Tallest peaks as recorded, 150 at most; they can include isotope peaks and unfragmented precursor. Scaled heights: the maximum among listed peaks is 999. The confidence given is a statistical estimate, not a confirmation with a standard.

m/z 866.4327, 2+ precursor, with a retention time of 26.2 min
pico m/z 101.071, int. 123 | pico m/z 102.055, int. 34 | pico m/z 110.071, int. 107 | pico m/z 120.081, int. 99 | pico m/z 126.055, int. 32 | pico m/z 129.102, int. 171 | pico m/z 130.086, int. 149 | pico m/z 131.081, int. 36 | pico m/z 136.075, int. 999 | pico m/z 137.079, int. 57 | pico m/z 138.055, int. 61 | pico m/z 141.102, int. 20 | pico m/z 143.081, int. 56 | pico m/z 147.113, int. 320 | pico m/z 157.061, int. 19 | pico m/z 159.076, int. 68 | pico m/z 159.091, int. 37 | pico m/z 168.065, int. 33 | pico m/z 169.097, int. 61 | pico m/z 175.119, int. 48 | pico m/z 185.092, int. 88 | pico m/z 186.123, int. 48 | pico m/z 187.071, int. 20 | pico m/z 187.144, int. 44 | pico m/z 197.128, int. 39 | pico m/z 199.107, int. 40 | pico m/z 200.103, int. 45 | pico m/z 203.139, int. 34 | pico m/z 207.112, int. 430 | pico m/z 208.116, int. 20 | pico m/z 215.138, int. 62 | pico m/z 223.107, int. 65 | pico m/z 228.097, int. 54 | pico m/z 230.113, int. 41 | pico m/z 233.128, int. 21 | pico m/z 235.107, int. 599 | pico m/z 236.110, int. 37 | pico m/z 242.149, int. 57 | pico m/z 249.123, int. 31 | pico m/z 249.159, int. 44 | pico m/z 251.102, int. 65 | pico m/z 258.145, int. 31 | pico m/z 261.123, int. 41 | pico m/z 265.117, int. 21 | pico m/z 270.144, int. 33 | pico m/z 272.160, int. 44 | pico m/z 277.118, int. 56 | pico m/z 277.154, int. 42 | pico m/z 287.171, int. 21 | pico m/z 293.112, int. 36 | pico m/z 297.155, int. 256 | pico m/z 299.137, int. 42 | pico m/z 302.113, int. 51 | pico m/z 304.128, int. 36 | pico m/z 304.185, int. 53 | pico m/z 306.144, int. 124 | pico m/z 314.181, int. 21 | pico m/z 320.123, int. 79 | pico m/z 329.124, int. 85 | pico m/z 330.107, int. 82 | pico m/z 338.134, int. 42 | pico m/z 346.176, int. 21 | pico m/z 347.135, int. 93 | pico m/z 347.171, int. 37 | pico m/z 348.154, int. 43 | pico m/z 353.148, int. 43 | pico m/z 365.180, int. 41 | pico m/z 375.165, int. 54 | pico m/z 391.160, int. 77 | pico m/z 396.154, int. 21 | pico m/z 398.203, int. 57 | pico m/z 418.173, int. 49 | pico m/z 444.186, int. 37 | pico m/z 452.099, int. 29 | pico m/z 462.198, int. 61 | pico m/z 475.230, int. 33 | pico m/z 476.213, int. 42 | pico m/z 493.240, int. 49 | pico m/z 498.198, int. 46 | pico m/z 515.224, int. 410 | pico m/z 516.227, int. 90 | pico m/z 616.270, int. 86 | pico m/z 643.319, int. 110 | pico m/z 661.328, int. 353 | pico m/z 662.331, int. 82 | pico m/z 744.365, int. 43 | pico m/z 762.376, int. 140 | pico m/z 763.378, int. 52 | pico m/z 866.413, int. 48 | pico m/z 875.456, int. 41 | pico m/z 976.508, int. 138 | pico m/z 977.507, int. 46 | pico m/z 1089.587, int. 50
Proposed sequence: YAASSYLTLTPAQW(+31.99)K - highly likely
Mods: dioxidation on W14
Calculated mass: 1730.8516 Da
Precursor mass error: -0.4 ppm
Matched intensity: 76%
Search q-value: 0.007
Source protein: Immmunoglobulin lambda light chain variable region (IGL, A0A0A1E6L5)
Observed mass: 1730.851 Da
Fragment ions:
- immonium Y, 136.08
- b2, 235.11
- a2, 207.11
- internal PAQW(+31.99), 515.22
- y5, 661.33
- y1, 147.11
- internal PAQ, 297.16
- y1-H2O, 129.10
- y1-NH3, 130.09
- y6, 762.38
- y8, 976.51
- b3, 306.14
- immonium Q, 101.07
- internal QW(+31.99), 347.14
- internal PAQW(+31.99) 13C, 516.23
- y5 13C, 662.33
- internal SSY-H2O, 320.12
- internal AS, 159.08
- internal SY-CO, 223.11
- internal SY, 251.10
- internal LT, 215.14
- internal PA, 169.10
- b5-H2O, 462.20
- internal TPAQ, 398.20
- immonium Y 13C, 137.08
- internal AA, 143.08
- b4-H2O, 375.17
- y6 13C, 763.38
- y9, 1089.59
- internal AQW(+31.99), 418.17
- y3, 493.24
- y8 13C, 977.51
- internal AQ, 200.10
- internal LT-CO, 187.14
- internal YL-CO, 249.16
- y6-H2O, 744.37
- y2-NH3, 348.15
- y3-NH3, 476.21
- internal YL, 277.15
- internal SSY, 338.13
- y7, 875.46
- y2, 365.18
- internal AAS, 230.11
- internal TP, 199.11
- internal LT-H2O, 197.13
- b2 13C, 236.11
- y2-H2O, 347.17
- immonium W, 159.09
- internal AS-CO, 131.08
- y3-H2O, 475.23
- internal TPA, 270.14
- internal PA-CO, 141.10
- a2 13C, 208.12

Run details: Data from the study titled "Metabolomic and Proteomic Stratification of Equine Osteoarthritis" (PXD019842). Derived from Equus caballus. enzyme=trypsin. These spectra were measured on Q Exactive.